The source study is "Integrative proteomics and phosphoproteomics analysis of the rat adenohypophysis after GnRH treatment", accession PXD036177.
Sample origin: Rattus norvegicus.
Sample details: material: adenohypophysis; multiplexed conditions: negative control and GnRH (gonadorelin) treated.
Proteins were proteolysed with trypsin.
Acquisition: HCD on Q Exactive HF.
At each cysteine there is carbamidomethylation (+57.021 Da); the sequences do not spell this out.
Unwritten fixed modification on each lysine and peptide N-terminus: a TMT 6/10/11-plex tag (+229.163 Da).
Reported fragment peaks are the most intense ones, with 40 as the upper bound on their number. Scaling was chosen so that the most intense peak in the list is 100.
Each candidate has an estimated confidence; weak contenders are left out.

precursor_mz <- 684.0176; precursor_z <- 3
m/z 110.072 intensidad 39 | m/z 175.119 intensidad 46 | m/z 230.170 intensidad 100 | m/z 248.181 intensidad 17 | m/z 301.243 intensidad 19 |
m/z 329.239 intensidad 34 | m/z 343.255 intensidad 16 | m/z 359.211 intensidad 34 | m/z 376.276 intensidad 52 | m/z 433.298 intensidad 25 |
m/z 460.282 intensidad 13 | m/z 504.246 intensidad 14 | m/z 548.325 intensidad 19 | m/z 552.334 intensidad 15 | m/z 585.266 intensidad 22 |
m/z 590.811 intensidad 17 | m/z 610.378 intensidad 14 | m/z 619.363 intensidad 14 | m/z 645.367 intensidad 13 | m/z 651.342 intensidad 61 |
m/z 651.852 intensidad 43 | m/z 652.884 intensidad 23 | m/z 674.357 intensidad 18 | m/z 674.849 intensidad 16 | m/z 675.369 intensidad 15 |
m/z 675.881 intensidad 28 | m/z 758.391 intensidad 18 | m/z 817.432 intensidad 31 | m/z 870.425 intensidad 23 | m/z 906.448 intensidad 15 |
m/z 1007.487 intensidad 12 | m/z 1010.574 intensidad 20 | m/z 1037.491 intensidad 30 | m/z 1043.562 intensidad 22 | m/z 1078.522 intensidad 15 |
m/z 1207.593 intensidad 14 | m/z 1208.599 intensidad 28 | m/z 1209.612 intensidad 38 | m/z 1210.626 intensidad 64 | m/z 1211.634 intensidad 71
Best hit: QVQLSEEHWVHESGR [tentative, 55%]
Observed mass: 2049.031 Da
Fragment ions:
110.072,H immonium
175.119,y1
230.170,cleaved tag
504.246,y8++
590.811,b8++
674.849,b9-H2O++
870.425,y7
1007.487,y8
1043.562,b7